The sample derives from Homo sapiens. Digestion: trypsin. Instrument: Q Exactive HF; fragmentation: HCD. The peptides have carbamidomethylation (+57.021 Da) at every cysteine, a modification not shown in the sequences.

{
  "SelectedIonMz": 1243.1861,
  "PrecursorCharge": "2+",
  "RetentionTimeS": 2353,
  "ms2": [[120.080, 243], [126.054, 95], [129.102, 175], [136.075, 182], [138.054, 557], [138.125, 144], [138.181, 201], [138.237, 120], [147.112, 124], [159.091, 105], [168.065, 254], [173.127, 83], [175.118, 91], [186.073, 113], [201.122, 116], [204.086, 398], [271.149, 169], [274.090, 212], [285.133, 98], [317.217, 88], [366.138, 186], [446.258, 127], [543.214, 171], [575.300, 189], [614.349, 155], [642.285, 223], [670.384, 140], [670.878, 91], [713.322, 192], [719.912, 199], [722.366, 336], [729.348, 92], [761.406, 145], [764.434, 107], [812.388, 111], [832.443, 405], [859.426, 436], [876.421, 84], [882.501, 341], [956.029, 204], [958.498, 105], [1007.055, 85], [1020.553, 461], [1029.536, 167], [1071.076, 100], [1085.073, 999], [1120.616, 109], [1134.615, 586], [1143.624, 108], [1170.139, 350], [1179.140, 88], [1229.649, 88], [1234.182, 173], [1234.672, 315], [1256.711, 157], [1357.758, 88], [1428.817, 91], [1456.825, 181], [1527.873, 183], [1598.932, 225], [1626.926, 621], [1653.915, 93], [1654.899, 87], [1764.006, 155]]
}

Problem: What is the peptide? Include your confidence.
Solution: RNPFVFAPTLLTVAVHFEEVAK
Confidence in the match: confident, 99%

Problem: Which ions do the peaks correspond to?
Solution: 120.080 immonium F | 129.102 y1-H2O | 147.112 y1 | 201.122 y2-NH3 | 271.149 b2 | 285.133 internal HF | 317.217 y3 | 446.258 y4 | 543.214 internal HFEE | 575.300 y5 | 670.384 b12-H2O²⁺ | 719.912 b13-H2O²⁺ | 722.366 y6 | 761.406 b6 | 764.434 b14²⁺ | 832.443 b7 | 859.426 y7 | 882.501 b16²⁺ | 956.029 b17²⁺ | 958.498 y8 | 1020.553 b18²⁺ | 1029.536 y9 | 1085.073 b19²⁺ | 1134.615 b20²⁺ | 1143.624 b10 | 1170.139 b21²⁺ | 1229.649 y11 | 1234.182 parent-H2O²⁺ | 1234.672 parent-NH3²⁺ | 1256.711 b11 | 1357.758 b12 | 1456.825 b13 | 1527.873 b14 | 1598.932 a15 | 1626.926 b15 | 1653.915 y15 | 1764.006 b16

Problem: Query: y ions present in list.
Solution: y1, y3, y4, y5, y6, y7, y8, y9, y11 and y15.

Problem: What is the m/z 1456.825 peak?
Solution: m/z 1456.825 is b13: the first 13 residues (RNPFVFAPTLLTV), charge 1+.